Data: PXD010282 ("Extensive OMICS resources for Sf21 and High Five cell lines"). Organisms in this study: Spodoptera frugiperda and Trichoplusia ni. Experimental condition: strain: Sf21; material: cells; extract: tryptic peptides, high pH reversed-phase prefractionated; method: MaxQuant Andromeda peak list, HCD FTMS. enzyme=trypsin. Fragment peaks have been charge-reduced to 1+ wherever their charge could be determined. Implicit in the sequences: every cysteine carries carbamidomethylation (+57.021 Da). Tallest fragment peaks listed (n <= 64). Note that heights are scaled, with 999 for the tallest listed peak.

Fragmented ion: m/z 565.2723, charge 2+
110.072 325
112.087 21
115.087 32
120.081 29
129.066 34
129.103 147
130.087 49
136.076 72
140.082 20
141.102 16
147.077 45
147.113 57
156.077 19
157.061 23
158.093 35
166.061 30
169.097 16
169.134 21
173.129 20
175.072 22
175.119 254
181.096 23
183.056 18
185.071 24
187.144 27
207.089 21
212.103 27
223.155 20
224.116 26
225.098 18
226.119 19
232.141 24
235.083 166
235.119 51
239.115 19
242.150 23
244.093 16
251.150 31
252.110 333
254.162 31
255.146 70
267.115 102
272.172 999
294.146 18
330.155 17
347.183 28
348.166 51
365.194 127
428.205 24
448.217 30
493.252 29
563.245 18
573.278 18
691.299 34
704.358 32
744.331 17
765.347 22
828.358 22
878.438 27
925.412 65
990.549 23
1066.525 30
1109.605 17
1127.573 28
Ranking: {"NHLQSYDPR": "98%"}
Elemental formula: C48H72N16O16 | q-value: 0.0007 | Protein: SFRICE_006025 (LOC126911514, A0A2H1WWA6) | Location: 84-92 | Protein's organism: Spodoptera frugiperda | Neutral mass: 1128.530 Da
Peak annotations: 110.072 imm H | 112.087 imm R-NH3 | 136.076 imm Y | 158.093 y1-NH3 | 175.119 y1 | 223.155 int(HL-CO) | 224.116 a2 | 235.083 b2-NH3 | 242.150 int(LQ) | 251.150 int(HL) | 252.110 b2 | 254.162 y2-H2O | 255.146 y2-NH3 | 272.172 y2 | 347.183 b3-H2O | 348.166 b3-NH3 | 365.194 b3 | 493.252 b4 | 765.347 y6 | 878.438 y7